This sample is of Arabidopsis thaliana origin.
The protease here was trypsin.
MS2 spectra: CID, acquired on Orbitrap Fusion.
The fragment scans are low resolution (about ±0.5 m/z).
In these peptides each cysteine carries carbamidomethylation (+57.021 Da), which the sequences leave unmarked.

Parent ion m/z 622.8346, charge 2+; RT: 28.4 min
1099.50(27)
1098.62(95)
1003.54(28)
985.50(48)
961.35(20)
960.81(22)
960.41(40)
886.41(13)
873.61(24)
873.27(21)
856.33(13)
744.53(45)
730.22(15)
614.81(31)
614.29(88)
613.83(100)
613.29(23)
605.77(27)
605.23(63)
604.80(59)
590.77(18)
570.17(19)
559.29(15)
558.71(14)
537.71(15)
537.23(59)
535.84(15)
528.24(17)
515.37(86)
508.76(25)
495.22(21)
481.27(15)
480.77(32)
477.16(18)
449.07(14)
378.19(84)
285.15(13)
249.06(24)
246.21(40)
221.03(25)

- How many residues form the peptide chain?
  Peptide length = 11 residues.

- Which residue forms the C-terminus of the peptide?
  Lysine, written K.

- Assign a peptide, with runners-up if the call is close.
  GNLSENDRVLK
P(correct): 0.99
Other possibilities: none found

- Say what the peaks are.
  613.83 = prec-H2O²⁺, 1098.62 = b10, 515.37 = y4, 537.23 = y9²⁺, 985.50 = b9, 744.53 = y6, 960.41 = y8, 480.77 = y8²⁺, 1099.50 = b10 13C, 873.61 = y7, 730.22 = b7, 886.41 = b8, 285.15 = b3

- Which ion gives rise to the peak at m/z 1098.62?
  Peak at m/z 1098.62, assigned b10: the first 10 residues (GNLSENDRVL), charge 1+.

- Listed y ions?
  y4, y6, y7, y8 and y9.

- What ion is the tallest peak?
  The identity of the m/z 613.83 peak is prec-H2O²⁺: the whole peptide after loss of water.

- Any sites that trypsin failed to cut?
  Yes: after R8 (1 in all).